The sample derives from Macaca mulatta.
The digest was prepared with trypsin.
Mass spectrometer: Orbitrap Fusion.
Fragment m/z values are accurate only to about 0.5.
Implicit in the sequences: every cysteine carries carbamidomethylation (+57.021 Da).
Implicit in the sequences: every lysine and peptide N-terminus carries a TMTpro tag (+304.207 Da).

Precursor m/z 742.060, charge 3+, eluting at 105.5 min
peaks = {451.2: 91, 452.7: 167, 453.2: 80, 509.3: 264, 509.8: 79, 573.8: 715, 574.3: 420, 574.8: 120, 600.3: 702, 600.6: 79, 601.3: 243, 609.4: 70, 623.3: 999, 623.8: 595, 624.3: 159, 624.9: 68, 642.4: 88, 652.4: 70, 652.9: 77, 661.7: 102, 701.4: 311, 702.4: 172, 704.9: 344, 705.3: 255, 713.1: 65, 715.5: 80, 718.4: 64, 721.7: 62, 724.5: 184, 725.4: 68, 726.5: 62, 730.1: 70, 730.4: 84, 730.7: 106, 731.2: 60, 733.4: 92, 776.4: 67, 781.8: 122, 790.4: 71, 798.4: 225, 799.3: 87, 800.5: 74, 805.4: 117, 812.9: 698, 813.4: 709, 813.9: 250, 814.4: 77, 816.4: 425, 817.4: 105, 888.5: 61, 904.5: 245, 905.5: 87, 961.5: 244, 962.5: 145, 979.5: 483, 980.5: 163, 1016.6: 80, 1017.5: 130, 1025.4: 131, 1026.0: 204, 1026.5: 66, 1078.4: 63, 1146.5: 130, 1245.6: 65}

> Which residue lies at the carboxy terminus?
The residue is arginine (R).

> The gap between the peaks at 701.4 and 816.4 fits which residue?
The peaks are 115.0 apart, matching aspartate (D) with residue mass 115.0.

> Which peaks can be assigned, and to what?
600.3: y5, 701.4: y6, 816.4: y7, 979.5: y8, 1078.4: y9, 805.4: b5, 904.5: b6, 1017.5: b7, 1146.5: b8, 573.8: b8++, 1245.6: b9, 623.3: b9++, 704.9: b10++, 812.9: b12++, 1026.0: b16++, 798.4: y7-H2O, 961.5: y8-H2O, 1016.6: b16-H2O++, 702.4: y6 iso1, 817.4: y7 iso1, 905.5: b6 iso1, 962.5: y8-H2O iso1, 980.5: y8 iso1

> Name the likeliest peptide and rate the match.
AAGDWVLEVYDTPSQLR (prob. 99%)

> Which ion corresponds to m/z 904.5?
The identity of the m/z 904.5 peak is b6: the first 6 residues (AAGDWV), charge 1+.

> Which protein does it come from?
Proprotein convertase subtilisin/kexin type 5 (PCSK5, F6V4M0), residues 564 to 580; number of other genes with the same peptide: 1.

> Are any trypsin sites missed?
No site was missed.